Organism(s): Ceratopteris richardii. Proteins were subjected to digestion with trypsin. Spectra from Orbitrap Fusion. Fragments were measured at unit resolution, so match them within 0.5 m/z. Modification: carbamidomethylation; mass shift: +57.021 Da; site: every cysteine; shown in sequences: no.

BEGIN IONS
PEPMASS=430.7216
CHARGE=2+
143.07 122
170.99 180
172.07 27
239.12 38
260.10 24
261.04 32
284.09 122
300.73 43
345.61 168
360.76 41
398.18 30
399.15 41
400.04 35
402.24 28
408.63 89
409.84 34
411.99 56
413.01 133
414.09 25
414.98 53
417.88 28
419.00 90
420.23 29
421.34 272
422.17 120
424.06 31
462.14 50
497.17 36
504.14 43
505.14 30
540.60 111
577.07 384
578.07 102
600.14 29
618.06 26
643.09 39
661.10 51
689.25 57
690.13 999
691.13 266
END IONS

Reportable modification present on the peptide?
None.

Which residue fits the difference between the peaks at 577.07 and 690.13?
The match is leucine or isoleucine (L/I): gap 113.06, residue mass 113.08.

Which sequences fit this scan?
GLLDEDAK (firm)

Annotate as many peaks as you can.
143.07: a2
170.99: b2
284.09: b3
345.61: y6^2
399.15: b4
402.24: y7^2
462.14: y4
577.07: y5
578.07: y5 M+1
643.09: b6
690.13: y6
691.13: y6 M+1

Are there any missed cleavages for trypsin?
It has none.

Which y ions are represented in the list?
y4, y5, y6 and y7.

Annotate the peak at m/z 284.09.
The annotation at m/z 284.09 is b3, which stands for the first 3 residues (GLL), charge 1+.